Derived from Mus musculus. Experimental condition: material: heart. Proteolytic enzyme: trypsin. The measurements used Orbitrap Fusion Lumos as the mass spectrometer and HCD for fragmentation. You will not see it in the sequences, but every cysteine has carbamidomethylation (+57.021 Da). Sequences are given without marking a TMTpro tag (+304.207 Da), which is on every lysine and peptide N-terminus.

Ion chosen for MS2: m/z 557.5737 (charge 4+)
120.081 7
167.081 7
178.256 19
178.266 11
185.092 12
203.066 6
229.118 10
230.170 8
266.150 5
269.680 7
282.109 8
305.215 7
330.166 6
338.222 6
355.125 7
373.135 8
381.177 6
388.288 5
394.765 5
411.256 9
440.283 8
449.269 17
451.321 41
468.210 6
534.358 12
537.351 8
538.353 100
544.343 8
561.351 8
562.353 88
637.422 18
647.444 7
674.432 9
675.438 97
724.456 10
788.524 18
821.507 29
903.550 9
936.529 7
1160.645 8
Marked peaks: int PS-H2O (167.08), int PS (185.09), int DS (203.07), int ID (229.12), y2(2+) (269.68), tag ion (305.22), int TID (330.17), y5(2+) (411.26), b2 (449.27), y1 (451.32), a3 (534.36), y2 (538.35), b3-H2O (544.34), b3 (562.35), y3 (637.42), a4 (647.44), b4 (675.44), y4 (724.46), b5 (788.52), y5 (821.51), b6 (903.55), y6 (936.53), b9-H2O (1160.65)
Putative peptide: GSLLIDSSTIDPSVSK
Chance of being right: 0.99
Could also be: nothing close
Elemental formula: C85[13C]14H169N19[15N]4O33
Calculated monoisotopic mass: 2226.2604 Da
Precursor error: +2.4 ppm
Bond coverage: 11 of 15
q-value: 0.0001
From protein: 3-hydroxyisobutyrate dehydrogenase, mitochondrial (Hibadh, Q99L13)
Protein positions: 125-140
Protein's organism: Mus musculus
Neutral mass: 2226.266 Da